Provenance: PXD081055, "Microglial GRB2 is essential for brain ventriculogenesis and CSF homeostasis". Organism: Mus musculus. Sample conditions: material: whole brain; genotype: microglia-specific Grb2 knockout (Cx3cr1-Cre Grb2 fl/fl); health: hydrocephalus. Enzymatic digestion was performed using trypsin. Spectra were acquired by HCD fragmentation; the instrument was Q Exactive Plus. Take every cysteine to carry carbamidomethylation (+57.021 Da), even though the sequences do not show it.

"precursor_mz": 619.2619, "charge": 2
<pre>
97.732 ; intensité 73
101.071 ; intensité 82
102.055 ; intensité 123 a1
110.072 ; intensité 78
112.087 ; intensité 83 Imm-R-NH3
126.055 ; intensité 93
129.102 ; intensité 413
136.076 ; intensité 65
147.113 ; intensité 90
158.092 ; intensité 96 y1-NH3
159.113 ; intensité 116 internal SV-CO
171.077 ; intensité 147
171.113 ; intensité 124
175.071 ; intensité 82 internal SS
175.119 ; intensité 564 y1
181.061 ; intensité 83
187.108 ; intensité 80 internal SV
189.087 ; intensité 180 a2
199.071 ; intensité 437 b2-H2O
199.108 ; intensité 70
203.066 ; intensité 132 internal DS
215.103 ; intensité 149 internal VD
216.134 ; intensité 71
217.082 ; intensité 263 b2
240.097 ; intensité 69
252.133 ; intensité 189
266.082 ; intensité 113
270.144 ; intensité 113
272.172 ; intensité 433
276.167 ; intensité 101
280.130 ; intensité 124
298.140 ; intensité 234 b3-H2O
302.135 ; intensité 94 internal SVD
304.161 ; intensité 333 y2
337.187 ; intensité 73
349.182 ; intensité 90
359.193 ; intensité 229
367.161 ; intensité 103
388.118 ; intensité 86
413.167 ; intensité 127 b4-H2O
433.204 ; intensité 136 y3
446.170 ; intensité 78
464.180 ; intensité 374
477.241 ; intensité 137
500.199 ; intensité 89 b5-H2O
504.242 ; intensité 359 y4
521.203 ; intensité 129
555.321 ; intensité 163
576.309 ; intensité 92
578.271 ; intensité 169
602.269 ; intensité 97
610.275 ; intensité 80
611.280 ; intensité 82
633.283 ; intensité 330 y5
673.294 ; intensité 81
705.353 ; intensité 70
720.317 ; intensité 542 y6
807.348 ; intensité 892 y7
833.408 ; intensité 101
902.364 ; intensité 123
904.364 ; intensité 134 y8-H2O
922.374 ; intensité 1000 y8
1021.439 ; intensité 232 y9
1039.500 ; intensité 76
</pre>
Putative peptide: ESVDSSEAEER
Match probability: 0.99
Formula: C47H76N14O25 | Precursor error: -1.1 ppm | Bonds covered: 9 of 10 | Measured neutral mass: 1236.509 Da | Order not shown by the fragments: E1-S2